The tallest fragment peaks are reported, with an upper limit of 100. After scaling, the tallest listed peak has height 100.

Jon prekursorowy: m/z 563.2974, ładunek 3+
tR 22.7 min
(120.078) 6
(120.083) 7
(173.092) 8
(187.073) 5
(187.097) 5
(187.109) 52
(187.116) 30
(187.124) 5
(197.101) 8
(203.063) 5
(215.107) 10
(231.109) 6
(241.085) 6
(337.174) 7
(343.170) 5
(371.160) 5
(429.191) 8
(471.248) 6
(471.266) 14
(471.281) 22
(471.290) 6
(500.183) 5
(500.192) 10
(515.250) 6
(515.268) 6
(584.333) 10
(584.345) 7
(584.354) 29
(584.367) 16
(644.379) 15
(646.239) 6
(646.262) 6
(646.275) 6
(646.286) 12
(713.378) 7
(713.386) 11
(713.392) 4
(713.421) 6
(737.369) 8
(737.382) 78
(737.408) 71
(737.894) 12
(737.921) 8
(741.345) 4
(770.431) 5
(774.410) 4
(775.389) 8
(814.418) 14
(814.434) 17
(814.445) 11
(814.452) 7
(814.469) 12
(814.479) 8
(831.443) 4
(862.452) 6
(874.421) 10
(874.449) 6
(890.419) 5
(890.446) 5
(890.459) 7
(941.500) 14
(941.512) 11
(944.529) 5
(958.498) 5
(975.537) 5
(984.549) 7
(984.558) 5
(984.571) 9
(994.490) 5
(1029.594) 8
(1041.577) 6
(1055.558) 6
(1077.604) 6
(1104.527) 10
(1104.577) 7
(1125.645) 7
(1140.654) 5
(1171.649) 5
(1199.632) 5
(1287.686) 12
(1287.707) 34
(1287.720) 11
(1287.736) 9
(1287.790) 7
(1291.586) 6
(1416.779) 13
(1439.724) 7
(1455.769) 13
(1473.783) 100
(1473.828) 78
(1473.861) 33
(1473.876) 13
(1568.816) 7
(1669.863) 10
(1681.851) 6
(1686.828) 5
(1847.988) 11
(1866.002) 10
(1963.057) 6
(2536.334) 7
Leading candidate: DVGEFRAVTELGRPAA
Certainty: firm
Other candidates: none found
Mods: none
Chemical formula: C73H118N22O24
Theoretical neutral mass: 1686.8689 Da
Mass error: +0.9 ppm
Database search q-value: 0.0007
Observed mass: 1686.870 Da
Fragment ions:
1473.783  y14
737.382  y14++
187.109  a2
584.354  y6
644.379  y12++
471.266  y5
1455.769  y14-H2O
1416.779  y13
737.894  y14++ iso1
814.445  y8
1287.720  y12
1104.527  b10
215.107  b2
775.389  b7
120.083  imm F
984.549  y10
874.449  b8
958.498  b9-NH3
1199.632  b11-H2O
1140.654  y11
713.392  y7

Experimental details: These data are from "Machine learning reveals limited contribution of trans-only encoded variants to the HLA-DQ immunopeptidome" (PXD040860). Sample: Homo sapiens. Was there a digestion step? No, the peptides were measured without protease treatment. Note that the instrument was TripleTOF 5600.